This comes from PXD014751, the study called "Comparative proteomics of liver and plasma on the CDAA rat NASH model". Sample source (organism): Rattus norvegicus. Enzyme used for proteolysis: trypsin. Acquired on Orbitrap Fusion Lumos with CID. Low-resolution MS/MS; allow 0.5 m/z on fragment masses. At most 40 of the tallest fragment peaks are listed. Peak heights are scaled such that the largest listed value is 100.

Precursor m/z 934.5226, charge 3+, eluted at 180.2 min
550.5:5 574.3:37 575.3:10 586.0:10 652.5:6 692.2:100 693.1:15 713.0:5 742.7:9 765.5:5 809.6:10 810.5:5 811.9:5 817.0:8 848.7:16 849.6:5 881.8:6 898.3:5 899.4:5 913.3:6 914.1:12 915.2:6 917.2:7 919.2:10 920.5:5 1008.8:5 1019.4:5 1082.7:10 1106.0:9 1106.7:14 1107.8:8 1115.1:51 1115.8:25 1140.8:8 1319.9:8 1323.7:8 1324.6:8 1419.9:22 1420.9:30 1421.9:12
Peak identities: b6++ = 550.5, b3 = 574.3, b3 isotope = 575.3, b7++ = 586.0, y3 = 652.5, b9++ = 692.2, b10++ = 742.7, y4 = 765.5, b12++ = 848.7, b13++ = 898.3, b15++ = 1019.4, b6-NH3 = 1082.7, y7 = 1106.7, y7 isotope = 1107.8, y16++ = 1115.1, y10 = 1419.9
Proposed sequence: [+229.1629]-TQDPAK[+229.1629]APN[+0.9840]TPDVLEIEFK[+229.1629], probability 90%
PTMs: a TMT 6/10/11-plex tag on the N-terminus, a TMT 6/10/11-plex tag on K6, deamidation on N9 and a TMT 6/10/11-plex tag on K19 | Molecular formula: C118[13C]12H208N25[15N]3O39 | Cleavages seen: 9 of 18 | Source protein: Argininosuccinate synthase (Ass1, P09034) | Position in protein: 210-228 | Species: Rattus norvegicus